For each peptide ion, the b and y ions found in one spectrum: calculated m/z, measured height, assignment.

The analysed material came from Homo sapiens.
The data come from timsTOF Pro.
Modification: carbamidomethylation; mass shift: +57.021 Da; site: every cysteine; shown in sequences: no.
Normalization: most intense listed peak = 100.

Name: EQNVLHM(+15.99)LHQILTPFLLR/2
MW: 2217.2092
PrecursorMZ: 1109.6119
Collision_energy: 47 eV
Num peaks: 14
372.151 13 b3
471.220 38 b4
548.355 32 y4
584.304 79 b5
645.408 100 y5
721.363 96 b6
746.456 95 y6
868.398 99 b7
981.482 41 b8
1100.683 51 y9
1118.541 57 b9
1246.600 26 b10
1350.826 75 y11
1472.768 30 b12

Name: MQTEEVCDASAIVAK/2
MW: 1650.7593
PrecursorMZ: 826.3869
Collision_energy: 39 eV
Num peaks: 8
260.106 98 b2
317.218 30 y3
361.154 100 b3
501.340 67 y5
659.409 48 y7
934.466 57 y9
1392.667 13 y13
1520.726 27 y14

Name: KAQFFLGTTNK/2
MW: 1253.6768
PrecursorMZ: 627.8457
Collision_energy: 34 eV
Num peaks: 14
261.156 53 y2
328.198 96 b3
362.203 61 y3
463.251 31 y4
475.266 39 b4
520.273 85 y5
622.335 39 b5
633.357 53 y6
780.425 100 y7
893.488 12 b8
927.493 45 y8
994.536 25 b9
1055.552 46 y9
1126.589 47 y10

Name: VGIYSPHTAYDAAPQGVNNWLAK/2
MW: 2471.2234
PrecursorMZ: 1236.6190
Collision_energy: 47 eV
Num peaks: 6
331.234 100 y3
745.399 52 y6
754.388 46 b7
855.436 42 b8
1126.600 42 y10
1268.675 40 y12

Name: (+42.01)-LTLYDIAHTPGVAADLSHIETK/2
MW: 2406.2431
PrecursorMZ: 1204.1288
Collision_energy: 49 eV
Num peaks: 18
257.150 100 b2
377.203 82 y3
490.287 90 y4
533.297 66 b4
627.346 92 y5
648.324 83 b5
714.378 49 y6
761.408 17 b6
827.462 43 y7
832.445 88 b7
942.489 13 y8
969.504 97 b8
1070.552 43 b9
1167.604 17 b10
1183.632 40 y11
1337.706 13 y13
1580.796 34 b15
1646.850 34 y16

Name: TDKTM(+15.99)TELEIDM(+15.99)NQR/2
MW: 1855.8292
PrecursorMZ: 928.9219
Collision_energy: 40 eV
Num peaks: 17
345.177 17 b3
417.220 39 y3
446.225 38 b4
564.256 25 y4
593.260 44 b5
679.283 52 y5
694.308 48 b6
792.367 45 y6
823.350 100 b7
921.409 39 y7
936.434 41 b8
1034.494 30 y8
1065.477 37 b9
1178.561 31 b10
1293.588 22 b11
1411.619 26 y11
1554.666 10 b13

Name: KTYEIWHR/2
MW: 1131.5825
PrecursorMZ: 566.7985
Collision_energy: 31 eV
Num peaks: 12
230.150 22 b2
312.178 41 y2
393.213 28 b3
498.257 75 y3
522.256 22 b4
611.341 81 y4
635.340 9 b5
740.384 45 y5
821.419 17 b6
903.447 76 y6
958.478 15 b7
1004.495 100 y7

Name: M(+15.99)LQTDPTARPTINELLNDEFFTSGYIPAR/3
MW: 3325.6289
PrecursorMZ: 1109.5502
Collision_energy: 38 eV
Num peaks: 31
343.209 46 y3
389.185 33 b3
456.293 100 y4
490.233 69 b4
564.279 20 b10++
605.260 52 b5
619.356 28 y5
676.378 35 y6
758.857 49 y13++
763.410 60 y7
815.399 74 y14++
849.430 39 b15++
864.457 17 y8
871.941 16 y15++
905.972 34 b16++
1011.526 9 y9
1100.550 46 y19++
1127.551 31 b10
1149.076 8 y20++
1158.562 62 b20++
1158.594 24 y10
1228.599 8 b11
1232.097 46 b21++
1282.620 18 b22++
1313.169 43 y23++
1326.136 43 b23++
1354.647 29 b24++
1402.664 8 y12
1436.179 50 b25++
1492.721 68 b26++
1533.762 37 y27++

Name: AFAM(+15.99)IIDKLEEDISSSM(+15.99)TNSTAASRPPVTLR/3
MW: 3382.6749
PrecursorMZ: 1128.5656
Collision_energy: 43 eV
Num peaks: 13
437.185 73 b4
463.283 100 y8++
550.269 35 b5
663.353 30 b6
685.381 54 y13++
778.380 39 b7
896.455 36 y17++
906.475 21 b8
939.971 21 y18++
996.513 34 y19++
1148.602 12 b10
1239.611 41 y23++
1303.658 26 y24++